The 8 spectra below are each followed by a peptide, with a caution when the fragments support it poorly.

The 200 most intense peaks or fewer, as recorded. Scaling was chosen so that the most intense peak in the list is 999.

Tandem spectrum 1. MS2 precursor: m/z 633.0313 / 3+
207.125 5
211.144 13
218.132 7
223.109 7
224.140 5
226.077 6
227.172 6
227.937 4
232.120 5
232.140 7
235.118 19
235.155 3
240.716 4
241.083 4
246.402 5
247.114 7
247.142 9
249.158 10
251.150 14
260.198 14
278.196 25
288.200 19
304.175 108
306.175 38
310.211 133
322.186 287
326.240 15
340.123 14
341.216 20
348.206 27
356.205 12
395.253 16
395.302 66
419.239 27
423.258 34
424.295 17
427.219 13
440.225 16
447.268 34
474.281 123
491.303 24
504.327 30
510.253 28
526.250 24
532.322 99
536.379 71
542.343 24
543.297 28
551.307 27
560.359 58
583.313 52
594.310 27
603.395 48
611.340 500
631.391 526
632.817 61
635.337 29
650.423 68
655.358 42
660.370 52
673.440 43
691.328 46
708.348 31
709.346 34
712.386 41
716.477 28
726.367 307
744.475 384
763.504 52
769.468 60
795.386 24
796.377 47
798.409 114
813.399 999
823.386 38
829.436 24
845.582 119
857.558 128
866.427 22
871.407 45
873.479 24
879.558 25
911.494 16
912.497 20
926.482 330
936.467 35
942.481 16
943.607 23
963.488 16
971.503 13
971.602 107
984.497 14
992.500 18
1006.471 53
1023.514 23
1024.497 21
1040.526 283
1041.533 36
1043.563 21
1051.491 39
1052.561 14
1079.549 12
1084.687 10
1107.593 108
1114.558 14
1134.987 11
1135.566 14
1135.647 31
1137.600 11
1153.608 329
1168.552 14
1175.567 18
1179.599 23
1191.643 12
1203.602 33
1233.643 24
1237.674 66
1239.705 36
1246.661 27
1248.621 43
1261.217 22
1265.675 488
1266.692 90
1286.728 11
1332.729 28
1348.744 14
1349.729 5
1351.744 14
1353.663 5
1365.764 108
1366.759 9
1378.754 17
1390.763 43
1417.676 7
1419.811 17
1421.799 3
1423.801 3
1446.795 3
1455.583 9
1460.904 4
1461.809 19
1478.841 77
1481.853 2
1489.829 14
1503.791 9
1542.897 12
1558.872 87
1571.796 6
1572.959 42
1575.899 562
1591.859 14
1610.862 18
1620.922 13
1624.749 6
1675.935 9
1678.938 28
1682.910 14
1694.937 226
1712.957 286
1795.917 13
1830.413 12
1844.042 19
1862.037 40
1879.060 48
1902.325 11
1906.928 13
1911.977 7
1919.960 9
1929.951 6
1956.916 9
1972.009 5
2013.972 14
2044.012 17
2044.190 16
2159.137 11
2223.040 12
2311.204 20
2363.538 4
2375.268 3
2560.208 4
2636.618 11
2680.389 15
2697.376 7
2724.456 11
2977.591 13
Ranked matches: not identified

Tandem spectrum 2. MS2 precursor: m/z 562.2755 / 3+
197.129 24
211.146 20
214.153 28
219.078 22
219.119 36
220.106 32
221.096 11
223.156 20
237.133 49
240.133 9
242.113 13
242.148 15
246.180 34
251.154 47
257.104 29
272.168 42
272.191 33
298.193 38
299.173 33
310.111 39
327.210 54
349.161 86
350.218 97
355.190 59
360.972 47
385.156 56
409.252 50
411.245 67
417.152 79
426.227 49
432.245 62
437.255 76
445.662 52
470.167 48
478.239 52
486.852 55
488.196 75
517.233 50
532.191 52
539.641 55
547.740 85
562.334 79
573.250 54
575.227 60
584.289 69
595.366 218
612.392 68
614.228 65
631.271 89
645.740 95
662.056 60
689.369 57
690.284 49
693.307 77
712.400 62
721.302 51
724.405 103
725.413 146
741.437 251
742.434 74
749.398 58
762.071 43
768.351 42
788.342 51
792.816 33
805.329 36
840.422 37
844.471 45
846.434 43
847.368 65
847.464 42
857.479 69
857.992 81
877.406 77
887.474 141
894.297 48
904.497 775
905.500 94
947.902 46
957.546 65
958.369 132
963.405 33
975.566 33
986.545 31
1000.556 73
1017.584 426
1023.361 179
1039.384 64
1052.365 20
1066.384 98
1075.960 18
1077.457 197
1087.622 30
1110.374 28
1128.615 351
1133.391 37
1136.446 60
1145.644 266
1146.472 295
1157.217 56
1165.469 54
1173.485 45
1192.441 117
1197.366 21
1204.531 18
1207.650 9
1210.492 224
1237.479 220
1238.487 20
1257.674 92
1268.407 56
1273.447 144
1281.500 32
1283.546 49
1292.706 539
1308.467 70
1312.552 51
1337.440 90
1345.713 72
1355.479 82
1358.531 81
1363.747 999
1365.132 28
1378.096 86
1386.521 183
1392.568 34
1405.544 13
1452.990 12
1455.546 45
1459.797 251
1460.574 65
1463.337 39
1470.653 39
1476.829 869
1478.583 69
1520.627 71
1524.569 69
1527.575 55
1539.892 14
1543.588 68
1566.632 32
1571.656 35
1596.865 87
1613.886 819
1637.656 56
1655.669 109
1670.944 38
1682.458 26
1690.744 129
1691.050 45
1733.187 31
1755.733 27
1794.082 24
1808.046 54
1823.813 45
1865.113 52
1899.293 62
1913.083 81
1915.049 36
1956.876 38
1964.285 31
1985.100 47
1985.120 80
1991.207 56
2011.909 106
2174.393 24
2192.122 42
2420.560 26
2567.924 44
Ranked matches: not identified

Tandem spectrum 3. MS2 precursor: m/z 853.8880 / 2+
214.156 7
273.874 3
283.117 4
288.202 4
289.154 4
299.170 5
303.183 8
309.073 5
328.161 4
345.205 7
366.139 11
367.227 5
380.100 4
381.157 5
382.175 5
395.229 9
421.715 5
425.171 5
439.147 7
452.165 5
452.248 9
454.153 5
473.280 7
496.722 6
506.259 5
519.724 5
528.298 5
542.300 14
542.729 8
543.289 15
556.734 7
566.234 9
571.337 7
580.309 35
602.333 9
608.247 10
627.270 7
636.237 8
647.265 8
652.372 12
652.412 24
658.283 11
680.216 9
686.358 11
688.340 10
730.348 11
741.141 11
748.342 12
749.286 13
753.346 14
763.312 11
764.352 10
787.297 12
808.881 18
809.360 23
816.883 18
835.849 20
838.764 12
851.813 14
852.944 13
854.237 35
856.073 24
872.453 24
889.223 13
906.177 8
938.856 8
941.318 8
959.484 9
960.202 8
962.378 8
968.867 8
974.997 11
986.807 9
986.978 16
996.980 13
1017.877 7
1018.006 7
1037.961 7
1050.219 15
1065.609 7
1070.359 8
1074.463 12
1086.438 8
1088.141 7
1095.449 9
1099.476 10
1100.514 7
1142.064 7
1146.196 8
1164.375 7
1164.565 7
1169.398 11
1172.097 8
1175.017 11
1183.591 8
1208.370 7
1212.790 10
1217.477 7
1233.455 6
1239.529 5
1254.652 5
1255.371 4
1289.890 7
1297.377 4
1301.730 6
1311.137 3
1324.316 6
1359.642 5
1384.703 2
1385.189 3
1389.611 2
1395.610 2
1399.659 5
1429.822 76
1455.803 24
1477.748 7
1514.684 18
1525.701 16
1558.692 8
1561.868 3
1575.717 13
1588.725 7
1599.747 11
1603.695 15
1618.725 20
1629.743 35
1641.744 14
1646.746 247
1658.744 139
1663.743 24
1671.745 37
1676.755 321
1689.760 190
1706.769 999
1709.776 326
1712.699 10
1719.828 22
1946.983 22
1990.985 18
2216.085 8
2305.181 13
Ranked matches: unidentified

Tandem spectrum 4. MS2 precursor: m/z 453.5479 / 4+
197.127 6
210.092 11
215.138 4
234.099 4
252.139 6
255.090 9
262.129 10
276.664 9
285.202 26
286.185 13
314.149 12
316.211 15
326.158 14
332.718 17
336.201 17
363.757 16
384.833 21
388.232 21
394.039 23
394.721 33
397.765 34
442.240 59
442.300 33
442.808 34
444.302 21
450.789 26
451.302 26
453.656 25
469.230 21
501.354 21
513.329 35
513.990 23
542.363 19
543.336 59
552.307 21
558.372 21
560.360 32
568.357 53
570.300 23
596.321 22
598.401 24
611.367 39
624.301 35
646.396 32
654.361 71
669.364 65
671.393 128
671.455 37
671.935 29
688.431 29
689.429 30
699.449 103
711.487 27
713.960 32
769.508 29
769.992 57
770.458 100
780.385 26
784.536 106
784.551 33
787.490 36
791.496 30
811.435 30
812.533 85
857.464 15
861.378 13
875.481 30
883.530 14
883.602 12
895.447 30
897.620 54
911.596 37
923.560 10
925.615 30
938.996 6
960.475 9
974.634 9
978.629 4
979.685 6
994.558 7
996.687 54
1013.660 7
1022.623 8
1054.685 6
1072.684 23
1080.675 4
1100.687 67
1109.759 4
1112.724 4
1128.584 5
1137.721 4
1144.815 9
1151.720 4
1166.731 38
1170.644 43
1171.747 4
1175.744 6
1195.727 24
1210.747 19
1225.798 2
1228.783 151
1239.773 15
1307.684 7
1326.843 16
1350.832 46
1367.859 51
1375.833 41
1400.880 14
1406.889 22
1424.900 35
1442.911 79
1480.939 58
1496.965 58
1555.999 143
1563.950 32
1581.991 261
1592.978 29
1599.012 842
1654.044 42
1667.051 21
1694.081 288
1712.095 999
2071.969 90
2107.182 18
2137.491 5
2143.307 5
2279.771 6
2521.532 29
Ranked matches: no reliable match

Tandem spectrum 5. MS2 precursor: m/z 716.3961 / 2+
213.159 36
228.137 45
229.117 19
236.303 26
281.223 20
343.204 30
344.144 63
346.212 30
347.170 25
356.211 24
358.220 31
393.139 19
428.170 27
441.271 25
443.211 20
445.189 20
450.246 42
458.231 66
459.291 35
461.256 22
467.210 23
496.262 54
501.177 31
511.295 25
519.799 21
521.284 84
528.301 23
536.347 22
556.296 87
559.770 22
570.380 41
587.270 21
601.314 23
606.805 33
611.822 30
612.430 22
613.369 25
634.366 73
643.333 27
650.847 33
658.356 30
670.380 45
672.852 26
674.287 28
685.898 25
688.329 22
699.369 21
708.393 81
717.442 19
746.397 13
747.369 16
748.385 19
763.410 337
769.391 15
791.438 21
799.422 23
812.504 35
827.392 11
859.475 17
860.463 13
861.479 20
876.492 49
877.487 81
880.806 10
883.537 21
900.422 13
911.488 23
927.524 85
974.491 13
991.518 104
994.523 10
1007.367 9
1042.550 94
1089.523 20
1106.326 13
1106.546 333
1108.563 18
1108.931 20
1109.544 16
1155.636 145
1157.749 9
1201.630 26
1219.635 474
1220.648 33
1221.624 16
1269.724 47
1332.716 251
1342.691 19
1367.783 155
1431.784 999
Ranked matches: unidentified

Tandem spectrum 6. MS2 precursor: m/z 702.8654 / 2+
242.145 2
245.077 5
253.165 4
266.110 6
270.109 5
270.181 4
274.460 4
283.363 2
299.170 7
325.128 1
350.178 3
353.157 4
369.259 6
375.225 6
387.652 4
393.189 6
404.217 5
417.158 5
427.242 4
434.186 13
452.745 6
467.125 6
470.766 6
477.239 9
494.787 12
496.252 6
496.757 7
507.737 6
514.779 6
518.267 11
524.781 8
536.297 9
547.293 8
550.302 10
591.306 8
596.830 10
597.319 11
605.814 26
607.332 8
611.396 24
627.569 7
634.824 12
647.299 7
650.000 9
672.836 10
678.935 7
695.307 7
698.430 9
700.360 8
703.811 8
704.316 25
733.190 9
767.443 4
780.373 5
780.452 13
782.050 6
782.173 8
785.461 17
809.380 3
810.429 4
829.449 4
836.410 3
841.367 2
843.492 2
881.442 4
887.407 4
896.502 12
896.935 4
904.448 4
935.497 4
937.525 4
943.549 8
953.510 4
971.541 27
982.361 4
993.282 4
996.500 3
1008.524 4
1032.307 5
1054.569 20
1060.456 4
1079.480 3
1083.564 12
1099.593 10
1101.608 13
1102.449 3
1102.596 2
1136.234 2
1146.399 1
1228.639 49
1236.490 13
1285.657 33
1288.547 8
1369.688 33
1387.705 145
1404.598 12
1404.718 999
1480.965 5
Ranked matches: unidentified

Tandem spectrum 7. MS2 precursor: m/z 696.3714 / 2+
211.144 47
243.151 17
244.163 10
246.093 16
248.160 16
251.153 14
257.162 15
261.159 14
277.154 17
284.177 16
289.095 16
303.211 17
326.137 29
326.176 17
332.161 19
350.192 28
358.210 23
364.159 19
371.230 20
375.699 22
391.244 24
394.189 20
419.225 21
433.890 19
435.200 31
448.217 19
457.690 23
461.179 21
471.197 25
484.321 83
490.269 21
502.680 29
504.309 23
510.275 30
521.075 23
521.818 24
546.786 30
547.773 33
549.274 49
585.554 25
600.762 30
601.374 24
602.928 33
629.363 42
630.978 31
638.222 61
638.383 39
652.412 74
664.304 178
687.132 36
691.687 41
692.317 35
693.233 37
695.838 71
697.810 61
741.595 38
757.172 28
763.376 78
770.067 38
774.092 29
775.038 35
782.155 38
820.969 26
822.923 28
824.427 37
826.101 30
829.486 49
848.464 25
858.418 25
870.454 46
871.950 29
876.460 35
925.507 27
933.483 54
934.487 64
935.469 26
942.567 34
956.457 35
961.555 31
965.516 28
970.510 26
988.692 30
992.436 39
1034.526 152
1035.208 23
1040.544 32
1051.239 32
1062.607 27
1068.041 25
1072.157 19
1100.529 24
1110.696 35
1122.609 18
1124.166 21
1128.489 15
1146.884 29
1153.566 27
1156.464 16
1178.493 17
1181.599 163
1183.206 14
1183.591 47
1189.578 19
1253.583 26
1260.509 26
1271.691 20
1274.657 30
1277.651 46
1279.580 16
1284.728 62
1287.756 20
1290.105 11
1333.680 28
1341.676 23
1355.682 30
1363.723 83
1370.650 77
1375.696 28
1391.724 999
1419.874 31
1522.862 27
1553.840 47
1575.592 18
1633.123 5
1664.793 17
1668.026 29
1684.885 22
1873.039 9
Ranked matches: not identified

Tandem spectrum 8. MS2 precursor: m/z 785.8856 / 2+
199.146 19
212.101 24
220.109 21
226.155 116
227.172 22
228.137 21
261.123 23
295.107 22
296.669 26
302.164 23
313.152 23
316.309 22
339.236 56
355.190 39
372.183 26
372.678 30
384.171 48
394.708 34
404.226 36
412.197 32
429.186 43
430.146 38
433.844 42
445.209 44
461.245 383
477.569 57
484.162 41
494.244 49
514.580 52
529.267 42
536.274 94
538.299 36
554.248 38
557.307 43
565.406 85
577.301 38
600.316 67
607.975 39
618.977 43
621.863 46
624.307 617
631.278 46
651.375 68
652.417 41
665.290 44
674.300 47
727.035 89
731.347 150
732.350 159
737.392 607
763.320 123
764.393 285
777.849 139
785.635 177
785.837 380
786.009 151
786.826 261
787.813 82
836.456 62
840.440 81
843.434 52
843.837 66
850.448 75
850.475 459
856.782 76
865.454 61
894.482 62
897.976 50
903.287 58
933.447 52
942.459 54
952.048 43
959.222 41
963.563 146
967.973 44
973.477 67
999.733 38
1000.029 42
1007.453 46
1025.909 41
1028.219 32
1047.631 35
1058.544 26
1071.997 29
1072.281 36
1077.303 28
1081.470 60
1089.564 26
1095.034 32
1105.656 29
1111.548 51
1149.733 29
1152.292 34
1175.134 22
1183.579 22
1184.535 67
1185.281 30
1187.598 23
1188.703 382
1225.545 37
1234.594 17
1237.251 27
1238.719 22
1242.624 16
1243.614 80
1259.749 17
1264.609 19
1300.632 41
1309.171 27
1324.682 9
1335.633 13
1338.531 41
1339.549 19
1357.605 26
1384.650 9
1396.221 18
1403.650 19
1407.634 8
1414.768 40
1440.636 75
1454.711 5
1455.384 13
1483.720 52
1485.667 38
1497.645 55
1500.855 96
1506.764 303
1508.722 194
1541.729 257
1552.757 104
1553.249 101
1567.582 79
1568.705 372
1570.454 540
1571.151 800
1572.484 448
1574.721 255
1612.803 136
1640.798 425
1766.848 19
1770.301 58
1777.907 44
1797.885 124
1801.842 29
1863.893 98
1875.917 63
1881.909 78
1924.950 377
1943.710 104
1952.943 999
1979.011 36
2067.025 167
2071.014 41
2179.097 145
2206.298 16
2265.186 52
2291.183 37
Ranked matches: no peptide assigned

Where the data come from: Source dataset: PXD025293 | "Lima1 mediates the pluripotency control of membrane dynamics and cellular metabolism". The origin of the sample is Mus musculus. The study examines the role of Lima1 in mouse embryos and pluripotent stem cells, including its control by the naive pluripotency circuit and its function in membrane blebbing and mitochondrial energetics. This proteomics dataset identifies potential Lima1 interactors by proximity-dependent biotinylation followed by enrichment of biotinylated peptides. Cleaved with trypsin. Recorded on timsTOF Pro. Where isotope peaks gave a fragment's charge, it was converted to its singly charged m/z.